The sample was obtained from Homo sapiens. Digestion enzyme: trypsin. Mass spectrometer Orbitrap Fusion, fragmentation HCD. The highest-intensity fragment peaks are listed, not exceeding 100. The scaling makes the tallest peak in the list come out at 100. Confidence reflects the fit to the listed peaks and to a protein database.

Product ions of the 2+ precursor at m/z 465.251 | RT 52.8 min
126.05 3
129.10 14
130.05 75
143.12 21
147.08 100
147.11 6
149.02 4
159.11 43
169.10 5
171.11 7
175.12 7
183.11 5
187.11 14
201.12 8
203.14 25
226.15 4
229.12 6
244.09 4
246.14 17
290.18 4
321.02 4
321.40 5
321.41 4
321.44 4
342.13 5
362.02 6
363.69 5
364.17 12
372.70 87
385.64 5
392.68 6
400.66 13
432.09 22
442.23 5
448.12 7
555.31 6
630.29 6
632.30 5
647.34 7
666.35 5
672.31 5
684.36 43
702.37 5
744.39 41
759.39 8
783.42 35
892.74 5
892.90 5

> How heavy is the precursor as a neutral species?
The expression (m/z − 1.00728) × 2 evaluates to 928.487 Da.

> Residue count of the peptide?
Its length is 8 residues.

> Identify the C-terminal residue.
Glutamine (Q)

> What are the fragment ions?
* 147.08 = y1 +Q
* 246.14 = y2 +V
* 226.15 = b2 +KP
* 442.23 = b4 +DT
* 555.31 = b5 +I
* 684.36 = b6 +E
* 783.42 = b7 +V
* 130.05 = y1-NH3
* 229.12 = y2-NH3
* 666.35 = b6-H2O

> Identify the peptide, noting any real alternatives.
KPDTIEVQ, probability 0.98

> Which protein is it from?
Moesin (MSN, P26038), residues 296 to 303; it is shared, with other genes numbering 2.

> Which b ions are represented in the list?
b2, b4, b5, b6 and b7.

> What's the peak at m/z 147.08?
The peak at m/z 147.08 is assigned to y1, which represents the last residue (Q), charge 1+.

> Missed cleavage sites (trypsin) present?
The peptide contains none.